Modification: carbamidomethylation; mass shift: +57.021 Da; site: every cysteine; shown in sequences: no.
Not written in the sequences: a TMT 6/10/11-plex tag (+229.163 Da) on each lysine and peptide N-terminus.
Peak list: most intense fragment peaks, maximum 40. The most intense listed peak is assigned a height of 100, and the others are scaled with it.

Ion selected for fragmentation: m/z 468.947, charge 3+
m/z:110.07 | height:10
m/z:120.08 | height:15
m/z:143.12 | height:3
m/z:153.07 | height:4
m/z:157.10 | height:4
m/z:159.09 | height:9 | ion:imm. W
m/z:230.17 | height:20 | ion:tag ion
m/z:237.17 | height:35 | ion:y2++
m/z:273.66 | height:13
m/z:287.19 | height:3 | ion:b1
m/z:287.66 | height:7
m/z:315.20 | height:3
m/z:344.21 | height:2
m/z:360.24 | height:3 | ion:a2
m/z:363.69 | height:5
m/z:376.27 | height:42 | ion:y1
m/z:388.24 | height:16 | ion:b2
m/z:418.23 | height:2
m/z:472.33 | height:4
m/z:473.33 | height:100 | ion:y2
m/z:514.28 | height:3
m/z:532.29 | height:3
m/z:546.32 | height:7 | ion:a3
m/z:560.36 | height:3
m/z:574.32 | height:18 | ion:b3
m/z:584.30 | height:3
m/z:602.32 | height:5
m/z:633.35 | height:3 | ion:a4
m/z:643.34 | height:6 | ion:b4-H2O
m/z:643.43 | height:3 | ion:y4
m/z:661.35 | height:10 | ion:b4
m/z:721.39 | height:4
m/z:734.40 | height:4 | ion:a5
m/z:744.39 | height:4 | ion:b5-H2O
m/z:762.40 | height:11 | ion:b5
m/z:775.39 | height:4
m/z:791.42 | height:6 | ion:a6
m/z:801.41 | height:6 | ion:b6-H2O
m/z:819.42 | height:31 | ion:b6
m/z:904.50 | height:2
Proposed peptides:
* GTWSTGLPK - 0.99
Modified residues: only the fixed ones
Chemical formula: C59[13C]8H107N13[15N]2O17
Monoisotopic mass: 1403.8178 Da
Intensity explained: 77%
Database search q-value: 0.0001
From protein: Polyglutamine-binding protein 1 (PQBP1, O60828)
Species: Homo sapiens

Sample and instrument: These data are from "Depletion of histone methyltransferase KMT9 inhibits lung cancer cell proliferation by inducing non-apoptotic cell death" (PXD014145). The specimen is from Homo sapiens. Sample details: strain: A549; material: cells; time: 3 days after transfection; medium: DMEM with 10% fetal calf serum; mixed conditions: siControl and siKMT9alpha knock-down, 4 replicates each. Protein digestion was performed with trypsin. Fragmentation: HCD; instrument: Q Exactive.